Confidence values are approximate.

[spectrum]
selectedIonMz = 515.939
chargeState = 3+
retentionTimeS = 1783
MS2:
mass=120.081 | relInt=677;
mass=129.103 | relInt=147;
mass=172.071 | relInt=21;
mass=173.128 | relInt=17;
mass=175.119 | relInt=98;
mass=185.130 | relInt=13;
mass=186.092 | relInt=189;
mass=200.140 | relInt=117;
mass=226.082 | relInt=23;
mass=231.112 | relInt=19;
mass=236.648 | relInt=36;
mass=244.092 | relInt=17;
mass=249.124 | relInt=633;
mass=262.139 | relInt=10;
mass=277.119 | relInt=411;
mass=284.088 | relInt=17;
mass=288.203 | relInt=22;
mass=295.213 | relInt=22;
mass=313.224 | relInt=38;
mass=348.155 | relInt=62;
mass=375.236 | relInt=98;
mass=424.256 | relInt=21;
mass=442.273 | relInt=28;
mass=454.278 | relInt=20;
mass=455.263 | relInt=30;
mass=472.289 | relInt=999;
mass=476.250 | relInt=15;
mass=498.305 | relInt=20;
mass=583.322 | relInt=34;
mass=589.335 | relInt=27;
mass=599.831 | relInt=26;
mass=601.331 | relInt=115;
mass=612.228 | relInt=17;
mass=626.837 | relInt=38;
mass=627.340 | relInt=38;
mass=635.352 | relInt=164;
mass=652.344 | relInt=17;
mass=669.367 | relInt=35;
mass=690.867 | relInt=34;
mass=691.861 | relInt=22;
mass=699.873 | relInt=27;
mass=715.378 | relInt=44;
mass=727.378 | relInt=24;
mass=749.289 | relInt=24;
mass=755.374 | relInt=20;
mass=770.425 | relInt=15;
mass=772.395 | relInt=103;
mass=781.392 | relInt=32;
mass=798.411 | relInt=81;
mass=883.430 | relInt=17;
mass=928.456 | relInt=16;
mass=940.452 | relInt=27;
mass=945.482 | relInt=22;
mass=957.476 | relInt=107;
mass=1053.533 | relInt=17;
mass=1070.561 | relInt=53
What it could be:
  FEAKIGQGNEPSIR (confident, 99%)
Chemical formula: C67H108N20O22
Calculated mass: 1544.7947 Da
Share of listed intensity explained: 85%
Backbone bonds with an ion: 12 of 13
Protein: Alpha/beta-tubulin-N-acetyltransferase 9 (NAT9, Q9BTE0)
Protein positions: 141-154
Taxon: Homo sapiens
Neutral mass: 1544.795 Da
Peaks accounted for:
472.289  y4
120.081  immonium F
249.124  a2
277.119  b2
635.352  y12^2
200.140  AK internal
601.331  y5
957.476  y9
772.395  y7
175.119  y1
375.236  y3
348.155  b3
1070.561  y10
715.378  y6
627.340  y12-17^2 M+1
313.224  AKI internal
626.837  y12-17^2
236.648  y4^2
690.867  y13-18^2
583.322  y5-18
455.263  y4-17
699.873  y13^2
589.335  b5
940.452  y9-17
599.831  y11^2
226.082  NE-18 internal
945.482  b9
288.203  y2
172.071  GN internal
454.278  y4-18
755.374  y7-17
244.092  NE internal
1053.533  y10-17
883.430  y8-17
928.456  b9-17
476.250  b4

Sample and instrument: Origin (species): Homo sapiens. For digestion, trypsin was used. Fragmentation technique: HCD.